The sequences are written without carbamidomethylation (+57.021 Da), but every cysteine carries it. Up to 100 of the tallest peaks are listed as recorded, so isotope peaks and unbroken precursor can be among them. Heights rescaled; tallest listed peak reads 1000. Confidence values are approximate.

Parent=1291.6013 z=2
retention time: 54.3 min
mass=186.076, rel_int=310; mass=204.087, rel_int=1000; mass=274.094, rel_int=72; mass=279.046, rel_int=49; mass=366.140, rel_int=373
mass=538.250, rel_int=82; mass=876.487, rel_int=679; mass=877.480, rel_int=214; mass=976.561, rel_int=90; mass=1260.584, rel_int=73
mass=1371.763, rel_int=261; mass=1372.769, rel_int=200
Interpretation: STSNDLGCTCDPWIVPIKDFEK - 60%
Fragment annotation:
- y7, 876.487
- y11, 1371.763
- y11 isotope, 1372.769
- y4, 538.250

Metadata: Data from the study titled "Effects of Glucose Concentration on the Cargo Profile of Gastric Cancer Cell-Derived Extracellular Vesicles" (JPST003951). Sample: Mus musculus. Sample details: strain: GAN-KP gastric cancer cells; material: extracellular vesicles from conditioned medium. Digestion enzyme: trypsin. The experiment used Q Exactive as its mass spectrometer.